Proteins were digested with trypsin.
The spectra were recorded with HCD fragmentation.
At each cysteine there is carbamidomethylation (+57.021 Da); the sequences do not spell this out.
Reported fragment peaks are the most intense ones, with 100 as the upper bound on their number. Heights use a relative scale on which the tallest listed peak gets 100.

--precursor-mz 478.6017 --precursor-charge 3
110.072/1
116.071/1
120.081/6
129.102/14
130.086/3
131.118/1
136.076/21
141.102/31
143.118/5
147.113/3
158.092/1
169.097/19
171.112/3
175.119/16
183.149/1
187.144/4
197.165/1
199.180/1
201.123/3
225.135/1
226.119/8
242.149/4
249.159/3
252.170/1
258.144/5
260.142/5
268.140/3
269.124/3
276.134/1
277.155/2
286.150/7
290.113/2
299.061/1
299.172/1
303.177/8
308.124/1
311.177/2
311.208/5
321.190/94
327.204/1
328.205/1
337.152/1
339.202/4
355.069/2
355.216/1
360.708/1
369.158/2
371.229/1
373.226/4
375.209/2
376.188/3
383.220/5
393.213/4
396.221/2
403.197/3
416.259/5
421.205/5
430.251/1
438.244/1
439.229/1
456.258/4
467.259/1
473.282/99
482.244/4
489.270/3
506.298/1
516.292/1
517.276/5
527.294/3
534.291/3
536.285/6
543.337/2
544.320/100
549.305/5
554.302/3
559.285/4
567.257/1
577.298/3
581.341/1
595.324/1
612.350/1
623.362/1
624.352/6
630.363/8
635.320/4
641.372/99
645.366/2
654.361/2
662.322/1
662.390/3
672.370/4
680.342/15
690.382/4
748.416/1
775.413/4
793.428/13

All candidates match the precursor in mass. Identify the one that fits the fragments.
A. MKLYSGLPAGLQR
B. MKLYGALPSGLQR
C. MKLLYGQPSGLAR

A: MKLYSGLPAGLQR. The matched b and y ions number 12 for A, 7 for B and 5 for C.

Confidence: 0.99
Labelled peaks:
544.320 → y(5)+
473.282 → y(4)+
641.372 → y(6)+
321.190 → y(6)++
141.102 → internal PA-CO
136.076 → Y immonium
169.097 → internal PA
175.119 → y(1)+
680.342 → b(6)+
793.428 → b(7)+
226.119 → internal PAG
303.177 → y(2)+
286.150 → y(2)-NH3+
536.285 → b(4)+
421.205 → internal LYSG
260.142 → b(2)+
143.118 → internal GL-CO
416.259 → y(3)+
258.144 → internal SGL
456.258 → y(4)-NH3+
775.413 → b(7)-H2O+
373.226 → b(3)+
339.202 → internal GLPA
242.149 → internal LQ
527.294 → y(5)-NH3+
249.159 → internal LY-CO
171.112 → internal GL
290.113 → internal YSG-H2O
277.155 → internal LY
158.092 → y(1)-NH3+
467.259 → internal PAGLQ
299.172 → internal GLQ
308.124 → internal YSG
355.216 → b(3)-H2O+